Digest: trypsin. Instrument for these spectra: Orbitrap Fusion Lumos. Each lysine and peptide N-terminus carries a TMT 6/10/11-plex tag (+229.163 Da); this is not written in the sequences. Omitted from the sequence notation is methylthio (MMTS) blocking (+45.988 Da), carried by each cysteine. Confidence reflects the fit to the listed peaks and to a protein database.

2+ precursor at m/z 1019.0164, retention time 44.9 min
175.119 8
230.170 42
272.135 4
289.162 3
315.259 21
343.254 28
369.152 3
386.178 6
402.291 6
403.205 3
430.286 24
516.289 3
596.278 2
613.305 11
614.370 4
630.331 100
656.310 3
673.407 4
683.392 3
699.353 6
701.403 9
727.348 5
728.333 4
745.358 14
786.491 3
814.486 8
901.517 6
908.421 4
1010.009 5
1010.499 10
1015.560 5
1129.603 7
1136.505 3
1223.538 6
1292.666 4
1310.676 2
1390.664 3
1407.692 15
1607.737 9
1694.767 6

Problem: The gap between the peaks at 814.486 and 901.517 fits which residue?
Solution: Here the gap is 87.031, a match for serine (S) with its residue mass of 87.032.

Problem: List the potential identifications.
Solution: ISPSSLSNNYN(deam)NINNR 99%

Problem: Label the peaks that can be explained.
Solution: y(1) (175.119); y(2) (289.162); y(3) (403.205); y(4) (516.289); y(5) (630.331); y(6) (745.358); y(7) (908.421); y(9) (1136.505); y(10) (1223.538); y(14) (1607.737); y(15) (1694.767); b(1) (343.254); b(2) (430.286); b(4) (614.370); b(5) (701.403); b(6) (814.486); b(7) (901.517); b(8) (1015.560); b(9) (1129.603); b(10) (1292.666); b(11) (1407.692); y(2)-NH3 (272.135); y(3)-NH3 (386.178); y(5)-NH3 (613.305); y(6)-NH3 (728.333); b(5)-H2O (683.392); b(11)-NH3 (1390.664); a(1) (315.259); a(2) (402.291); a(5) (673.407); a(6) (786.491); p-H2O++ (1010.009); p-NH3++ (1010.499); tag ion (230.170)

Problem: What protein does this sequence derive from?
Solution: Ubiquitin carboxyl-terminal hydrolase 15 (Usp15, Q8R5H1), residues 241 to 256.

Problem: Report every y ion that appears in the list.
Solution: y1, y2, y3, y4, y5, y6, y7, y9, y10, y14 and y15.

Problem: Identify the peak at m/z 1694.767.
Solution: The peak at m/z 1694.767 comes from y(15), that is, the last 15 residues (SPSSLSNNYNNINNR), charge 1+.